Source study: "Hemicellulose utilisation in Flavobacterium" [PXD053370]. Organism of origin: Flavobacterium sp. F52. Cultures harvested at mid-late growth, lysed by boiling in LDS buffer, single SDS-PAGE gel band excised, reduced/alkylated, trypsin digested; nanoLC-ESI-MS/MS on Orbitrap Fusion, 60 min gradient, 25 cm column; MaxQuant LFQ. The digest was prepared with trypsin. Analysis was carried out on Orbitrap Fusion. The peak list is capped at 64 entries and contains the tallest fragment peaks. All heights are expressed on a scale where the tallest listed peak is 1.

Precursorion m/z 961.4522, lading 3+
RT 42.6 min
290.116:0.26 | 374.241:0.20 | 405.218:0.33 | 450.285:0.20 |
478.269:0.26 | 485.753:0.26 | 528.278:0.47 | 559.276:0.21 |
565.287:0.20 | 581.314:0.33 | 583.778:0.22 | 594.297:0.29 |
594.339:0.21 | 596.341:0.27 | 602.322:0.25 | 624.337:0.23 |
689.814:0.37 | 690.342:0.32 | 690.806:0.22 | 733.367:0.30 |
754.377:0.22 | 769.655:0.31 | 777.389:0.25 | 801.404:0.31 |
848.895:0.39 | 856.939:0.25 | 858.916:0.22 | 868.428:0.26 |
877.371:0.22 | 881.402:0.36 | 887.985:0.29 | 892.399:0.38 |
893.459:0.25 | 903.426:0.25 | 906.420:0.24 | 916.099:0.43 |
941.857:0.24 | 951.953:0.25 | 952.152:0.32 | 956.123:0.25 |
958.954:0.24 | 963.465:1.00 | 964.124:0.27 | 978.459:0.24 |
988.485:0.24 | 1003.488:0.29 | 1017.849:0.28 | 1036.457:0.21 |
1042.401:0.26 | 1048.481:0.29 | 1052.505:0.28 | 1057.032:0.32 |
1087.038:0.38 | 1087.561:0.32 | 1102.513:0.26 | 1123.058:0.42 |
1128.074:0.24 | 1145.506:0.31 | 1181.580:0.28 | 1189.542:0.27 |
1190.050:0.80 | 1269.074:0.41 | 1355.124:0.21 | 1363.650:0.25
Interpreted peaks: 881.402: y7+ | 583.778: y9++ | 689.814: y11++ | 801.404: b15++ | 858.916: b16++ | 951.953: b17++ | 1190.050: b21++
Top candidate: TGSFISSTFYGDKLPDWVTEFNNEK
Confidence: fairly high, 90%
Next best: n/a
Formula: C132H188N30O43
Precursor mass error: -3.4 ppm
Intensity explained: 13%
Bond coverage: 6 of 24
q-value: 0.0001
Observed mass: 2881.335 Da
Residues whose order the peaks leave open: T1-L14, T19-F21, N22-K25